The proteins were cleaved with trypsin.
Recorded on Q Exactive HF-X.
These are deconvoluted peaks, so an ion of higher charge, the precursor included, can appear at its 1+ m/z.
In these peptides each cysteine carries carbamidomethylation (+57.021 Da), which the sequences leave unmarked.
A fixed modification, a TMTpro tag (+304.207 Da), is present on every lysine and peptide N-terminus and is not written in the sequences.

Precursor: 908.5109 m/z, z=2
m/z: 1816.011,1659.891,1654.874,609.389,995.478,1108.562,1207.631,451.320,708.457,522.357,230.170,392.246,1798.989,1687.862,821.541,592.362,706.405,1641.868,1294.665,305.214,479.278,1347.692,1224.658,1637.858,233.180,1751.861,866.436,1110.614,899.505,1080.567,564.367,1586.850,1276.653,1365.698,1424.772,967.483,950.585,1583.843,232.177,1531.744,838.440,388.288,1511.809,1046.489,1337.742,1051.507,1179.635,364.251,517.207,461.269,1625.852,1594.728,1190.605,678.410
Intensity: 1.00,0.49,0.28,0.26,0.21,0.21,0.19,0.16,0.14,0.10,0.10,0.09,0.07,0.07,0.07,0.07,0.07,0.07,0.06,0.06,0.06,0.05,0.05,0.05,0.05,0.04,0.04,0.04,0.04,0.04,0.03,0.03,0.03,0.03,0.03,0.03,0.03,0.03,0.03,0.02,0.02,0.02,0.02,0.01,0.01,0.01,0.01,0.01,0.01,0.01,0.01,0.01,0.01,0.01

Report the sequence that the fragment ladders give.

The precursor appears at m/z 908.5109 with charge 2+; its neutral mass is 1815.007 Da.

Reading the y ions from the C-terminus, with water plus a proton (19.018) as the start:
y1 451.320: +432.302 = K(+304.21)
y2 522.357: +71.037 = A
y3 609.389: +87.032 = S
y4 708.457: +99.068 = V
y5 821.541: +113.084 = L/I
y6 950.585: +129.044 = E
y7 1110.614: +160.029 = C(+57.02)
y8 1224.658: +114.044 = N
y9 1337.742: +113.084 = L/I
y10 1424.772: +87.030 = S
End of the y ladder to MH+: 391.24 = S with the terminal +304.21

b series, N-terminal residue first, counted from a proton (1.007):
b1 392.246: +391.239 = S with the terminal +304.21
b2 479.278: +87.032 = S
b3 592.362: +113.084 = L/I
b4 706.405: +114.043 = N
b5 866.436: +160.031 = C(+57.02)
b6 995.478: +129.042 = E
b7 1108.562: +113.084 = L/I
b8 1207.631: +99.069 = V
b9 1294.665: +87.034 = S
b10 1365.698: +71.033 = A
Gap from the last b ion to MH+ - H2O: 432.31 = K(+304.21)

It matches SSLNCEIVSAK, which is 1815.006 Da by calculation. Note that the steps do not separate L from I.

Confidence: secure, 99%
Ion assignments:
ion	m/z
y1 +K	451.320
y2 +A	522.357
y3 +S	609.389
y4 +V	708.457
y5 +I	821.541
y6 +E	950.585
y7 +C	1110.614
y8 +N	1224.658
y9 +L	1337.742
y10 +S	1424.772
b1 +S	392.246
b2 +S	479.278
b3 +L	592.362
b4 +N	706.405
b5 +C	866.436
b6 +E	995.478
b7 +I	1108.562
b8 +V	1207.631
b9 +S	1294.665
b10 +A	1365.698
b2-H2O	461.269
b8-NH3	1190.605
b9-H2O	1276.653
b10-H2O	1347.692
a1	364.251
a3	564.367
a4	678.410
a5	838.440
a6	967.483
a7	1080.567
a8	1179.635
p-H2O++	899.505
p	1816.011
int LNCE	517.207
whole tag	305.214